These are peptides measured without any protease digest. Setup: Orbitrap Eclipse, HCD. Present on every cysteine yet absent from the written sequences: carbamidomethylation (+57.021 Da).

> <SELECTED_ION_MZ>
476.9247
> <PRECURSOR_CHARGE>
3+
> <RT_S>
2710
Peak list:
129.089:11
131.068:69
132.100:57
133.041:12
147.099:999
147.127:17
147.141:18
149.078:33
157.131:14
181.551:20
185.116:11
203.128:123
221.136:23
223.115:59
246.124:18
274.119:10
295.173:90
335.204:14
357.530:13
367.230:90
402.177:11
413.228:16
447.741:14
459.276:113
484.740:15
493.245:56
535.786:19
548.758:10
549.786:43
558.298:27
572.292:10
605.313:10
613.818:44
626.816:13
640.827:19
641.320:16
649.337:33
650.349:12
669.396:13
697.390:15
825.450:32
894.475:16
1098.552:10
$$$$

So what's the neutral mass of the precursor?
Subtract 1.00728 from the m/z and multiply the result by 3: 1427.752 Da.

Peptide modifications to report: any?
No.

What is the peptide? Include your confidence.
* KRDSPIQCIQAI: 99%

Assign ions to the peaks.
- y1, 132.10
- Imm-C(cam), 133.04
- b7(2+), 413.23
- b8-NH3(2+), 484.74
- b8(2+), 493.25
- b9(2+), 549.79
- b10-NH3(2+), 605.31
- b10(2+), 613.82
- b11-NH3(2+), 640.83
- b11(2+), 649.34
- a6, 669.40
- b6, 697.39
- b7, 825.45
- b9, 1098.55

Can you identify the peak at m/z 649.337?
m/z 649.337 is labelled b11(2+), which refers to the first 11 residues (KRDSPIQCIQA), charge 2+.

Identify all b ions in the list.
b6, b7, b8, b9, b10 and b11.